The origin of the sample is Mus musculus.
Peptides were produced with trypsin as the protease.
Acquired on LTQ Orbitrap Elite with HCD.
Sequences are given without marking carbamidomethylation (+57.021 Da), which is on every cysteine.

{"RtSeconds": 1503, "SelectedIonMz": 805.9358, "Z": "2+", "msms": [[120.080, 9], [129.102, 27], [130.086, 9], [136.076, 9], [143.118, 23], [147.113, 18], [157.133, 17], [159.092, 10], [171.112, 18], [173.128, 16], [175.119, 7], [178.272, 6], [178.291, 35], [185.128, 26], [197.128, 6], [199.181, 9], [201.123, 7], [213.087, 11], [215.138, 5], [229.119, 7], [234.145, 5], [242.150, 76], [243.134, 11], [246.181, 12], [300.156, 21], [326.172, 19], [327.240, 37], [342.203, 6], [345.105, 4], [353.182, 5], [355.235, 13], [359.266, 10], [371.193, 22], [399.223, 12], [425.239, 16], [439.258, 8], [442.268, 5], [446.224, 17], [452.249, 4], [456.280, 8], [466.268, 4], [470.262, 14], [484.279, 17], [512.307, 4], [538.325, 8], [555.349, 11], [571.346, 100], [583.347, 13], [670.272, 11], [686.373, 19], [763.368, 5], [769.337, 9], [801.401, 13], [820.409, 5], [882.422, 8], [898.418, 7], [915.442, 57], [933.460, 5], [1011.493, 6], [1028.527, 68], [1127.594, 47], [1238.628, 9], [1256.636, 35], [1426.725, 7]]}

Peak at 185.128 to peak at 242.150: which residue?
That is a gap of 57.022, so it matches glycine (G) (residue mass 57.021).

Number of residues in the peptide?
15 amino acid residues.

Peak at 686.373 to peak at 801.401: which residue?
For a gap of 115.028, the match is aspartate (D), with residue mass 115.027.

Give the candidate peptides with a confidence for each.
LAGLEVLNDDPDLVK (secure)

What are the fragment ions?
129.102  y1-H2O
130.086  y1-NH3
143.118  int GL-CO
147.113  y1
157.133  a2
171.112  int GL
185.128  b2
201.123  int EV-CO
213.087  int DP
215.138  int LE-CO
229.119  int EV
242.150  b3
243.134  int LE
246.181  y2
300.156  int GLE
326.172  int PDL
327.240  a4
342.203  int LEV
345.105  int NDD
355.235  b4
359.266  y3
371.193  int AGLE
399.223  int GLEV
425.239  int PDLV
456.280  y4-H2O
466.268  b5-H2O
484.279  b5
555.349  a6
571.346  y5
583.347  b6
686.373  y6
801.401  y7
898.418  y8-NH3
915.442  y8
1011.493  y9-NH3
1028.527  y9
1127.594  y10
1238.628  y11-H2O
1256.636  y11

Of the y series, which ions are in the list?
y1, y2, y3, y5, y6, y7, y8, y9, y10 and y11.

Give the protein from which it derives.
Tudor domain-containing protein 7 (Tdrd7, Q8K1H1), residues 567 to 581.